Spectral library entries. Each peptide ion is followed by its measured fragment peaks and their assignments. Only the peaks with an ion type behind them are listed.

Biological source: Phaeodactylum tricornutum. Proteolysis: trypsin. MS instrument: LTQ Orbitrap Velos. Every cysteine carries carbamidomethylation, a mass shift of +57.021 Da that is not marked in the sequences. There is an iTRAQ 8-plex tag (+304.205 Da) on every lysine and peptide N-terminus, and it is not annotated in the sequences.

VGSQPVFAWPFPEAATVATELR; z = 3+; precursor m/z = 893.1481
159.092	984	imm. W
175.118	124	y1
217.133	269	PF-CO internal
227.101	168	PE internal
245.130	187	PF internal
288.203	135	y2
404.280	174	b1
579.309	270	y11²⁺
676.391	843	b4
844.514	274	a6
860.486	141	y8
872.512	421	b6
931.517	248	y9
1019.583	275	b7
1090.617	784	b8
1157.618	870	y11
1276.700	233	b9
1304.676	184	y12
1401.735	999	y13
Confidence: 0.99

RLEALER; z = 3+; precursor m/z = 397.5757
102.055	265	imm. E
112.087	186	imm. R-NH3
175.119	999	y1
231.159	288	b1²⁺
286.151	122	y2-H2O
352.223	316	b3²⁺
387.741	377	b4²⁺
417.245	222	y3
444.284	905	b5²⁺
488.282	523	y4
508.804	376	b6²⁺
557.368	187	b2-NH3
599.313	120	y5-H2O
617.326	320	y5
730.410	266	y6
774.475	138	b4
Confidence: 0.99